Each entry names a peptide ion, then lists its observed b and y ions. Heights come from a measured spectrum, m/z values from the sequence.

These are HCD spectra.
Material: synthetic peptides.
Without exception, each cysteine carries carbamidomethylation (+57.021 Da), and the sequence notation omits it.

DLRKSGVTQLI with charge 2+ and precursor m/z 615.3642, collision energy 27
132.10, 369 (y1); 229.12, 310 (b2); 245.19, 1721 (y2)
373.24, 426 (y3); 385.22, 501 (b3); 429.25, 352 (b8++)
474.29, 397 (y4); 493.27, 3792 (b9++); 501.31, 216 (y9++)
513.31, 385 (b4); 549.82, 10000 (b10++); 557.85, 5464 (y10++)
600.35, 316 (b5); 657.37, 152 (b6); 717.41, 94 (y7)
756.44, 1665 (b7); 845.51, 130 (y8); 857.48, 650 (b8)
985.54, 1149 (b9); 1098.63, 137 (b10)

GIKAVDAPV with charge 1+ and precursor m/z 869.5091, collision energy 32
171.11, 701 (b2); 215.14, 3877 (y2); 286.18, 547 (y3)
299.21, 2974 (b3); 370.24, 10000 (b4); 469.31, 6284 (b5)
584.34, 4829 (b6); 655.38, 8926 (b7); 699.40, 1168 (y7)
752.43, 408 (b8)

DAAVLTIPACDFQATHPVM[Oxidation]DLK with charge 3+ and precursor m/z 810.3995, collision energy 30
147.11, 362 (y1); 187.07, 2111 (b2); 258.11, 6714 (b3)
260.20, 1031 (y2); 357.18, 3186 (b4); 470.26, 717 (b5)
571.31, 585 (b6); 718.38, 2268 (y6); 789.36, 797 (y13++)
855.44, 604 (y7); 873.40, 10000 (y15++); 929.94, 1486 (y16++)
956.49, 422 (y8); 980.47, 895 (y17++); 1027.52, 558 (y9)
1037.01, 944 (y18++); 1086.55, 374 (y19++); 1302.65, 368 (y11)
1417.68, 344 (y12); 1745.80, 291 (y15)

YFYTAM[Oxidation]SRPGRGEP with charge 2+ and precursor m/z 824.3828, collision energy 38
116.07, 2522 (y1); 311.14, 10000 (b2); 384.71, 2549 (y7++)
428.23, 1924 (y8++); 474.20, 1649 (b3); 515.26, 1000 (y5)
575.25, 1038 (b4); 612.31, 6519 (y6); 646.29, 688 (b5)
766.85, 1440 (b13++)